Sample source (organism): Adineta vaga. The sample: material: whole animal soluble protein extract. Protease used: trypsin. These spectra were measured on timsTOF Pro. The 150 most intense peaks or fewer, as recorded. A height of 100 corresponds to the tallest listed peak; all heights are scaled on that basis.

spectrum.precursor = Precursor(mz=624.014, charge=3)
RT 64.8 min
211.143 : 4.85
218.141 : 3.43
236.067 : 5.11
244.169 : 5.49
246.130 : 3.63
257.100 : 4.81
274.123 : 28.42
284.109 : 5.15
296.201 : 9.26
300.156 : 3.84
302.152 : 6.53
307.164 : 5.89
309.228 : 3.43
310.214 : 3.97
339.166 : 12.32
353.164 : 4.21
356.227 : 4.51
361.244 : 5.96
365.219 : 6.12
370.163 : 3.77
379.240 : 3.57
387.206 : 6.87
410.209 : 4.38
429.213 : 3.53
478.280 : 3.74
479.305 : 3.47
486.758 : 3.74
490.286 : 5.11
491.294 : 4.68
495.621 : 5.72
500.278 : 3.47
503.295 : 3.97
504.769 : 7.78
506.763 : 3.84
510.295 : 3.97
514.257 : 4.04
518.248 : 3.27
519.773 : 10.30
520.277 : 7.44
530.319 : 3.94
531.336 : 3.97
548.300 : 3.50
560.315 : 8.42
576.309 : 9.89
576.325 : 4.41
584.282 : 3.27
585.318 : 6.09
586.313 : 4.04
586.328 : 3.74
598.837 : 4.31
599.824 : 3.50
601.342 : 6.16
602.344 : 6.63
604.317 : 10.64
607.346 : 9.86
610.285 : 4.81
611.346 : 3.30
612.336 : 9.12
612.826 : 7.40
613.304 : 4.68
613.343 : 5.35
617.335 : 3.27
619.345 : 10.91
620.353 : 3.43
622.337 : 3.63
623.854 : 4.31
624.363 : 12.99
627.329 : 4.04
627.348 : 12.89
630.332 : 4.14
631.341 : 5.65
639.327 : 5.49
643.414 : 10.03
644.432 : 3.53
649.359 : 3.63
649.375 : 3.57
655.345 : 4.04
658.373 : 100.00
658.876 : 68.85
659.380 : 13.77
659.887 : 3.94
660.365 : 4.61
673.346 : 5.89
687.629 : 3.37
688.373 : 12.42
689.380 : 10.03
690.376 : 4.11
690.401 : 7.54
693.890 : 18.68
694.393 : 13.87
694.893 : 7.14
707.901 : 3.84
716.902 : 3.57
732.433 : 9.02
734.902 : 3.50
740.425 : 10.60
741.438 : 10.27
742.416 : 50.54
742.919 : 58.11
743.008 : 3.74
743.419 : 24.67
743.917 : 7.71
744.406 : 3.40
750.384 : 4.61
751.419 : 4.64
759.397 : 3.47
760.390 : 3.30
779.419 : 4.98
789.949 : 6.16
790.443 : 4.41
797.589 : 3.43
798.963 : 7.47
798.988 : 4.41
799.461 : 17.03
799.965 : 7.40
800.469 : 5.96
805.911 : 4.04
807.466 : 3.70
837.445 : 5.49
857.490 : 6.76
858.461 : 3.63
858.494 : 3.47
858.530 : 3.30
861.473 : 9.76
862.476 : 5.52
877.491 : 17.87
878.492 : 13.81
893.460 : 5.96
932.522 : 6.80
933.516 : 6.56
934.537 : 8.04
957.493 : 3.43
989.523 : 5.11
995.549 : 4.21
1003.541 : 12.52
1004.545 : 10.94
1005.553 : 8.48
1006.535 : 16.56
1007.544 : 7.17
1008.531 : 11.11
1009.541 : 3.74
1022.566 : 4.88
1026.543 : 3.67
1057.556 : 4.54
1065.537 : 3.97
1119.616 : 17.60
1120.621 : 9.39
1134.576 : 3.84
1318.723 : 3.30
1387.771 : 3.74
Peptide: IC(+57.02)LPAPVLEHLHETLK (confidence 0.99)
Mods: carbamidomethylation on C2; Molecular formula: C85H140N22O23S; Calculated mass: 1869.0182 Da
Fragment assignments: 246.130 = a2 | 274.123 = b2 | 310.214 = int. PVL | 361.244 = y3 | 365.219 = int. PAPV | 387.206 = b3 | 490.286 = y4 | 560.315 = y9 2+ | 601.342 = y10-NH3 2+ | 607.346 = int. PAPVLE | 622.337 = b11 2+ | 627.348 = y5 | 649.359 = y11-H2O 2+ | 658.373 = y11 2+ | 658.876 = y11 2+ isotope | 659.380 = y11 2+ 2nd isotope | 659.887 = y11 2+ 3rd isotope | 693.890 = y12 2+ | 694.393 = y12 2+ isotope | 694.893 = y12 2+ 2nd isotope | 740.425 = y6 | 742.416 = y13 2+ | 742.919 = y13 2+ isotope | 743.419 = y13 2+ 2nd isotope | 743.917 = y13 2+ 3rd isotope | 751.419 = b7 | 789.949 = y14-H2O 2+ | 790.443 = y14-H2O 2+ isotope | 798.963 = y14 2+ | 805.911 = b14 2+ | 877.491 = y7 | 878.492 = y7 isotope | 1006.535 = y8 | 1007.544 = y8 isotope | 1119.616 = y9 | 1120.621 = y9 isotope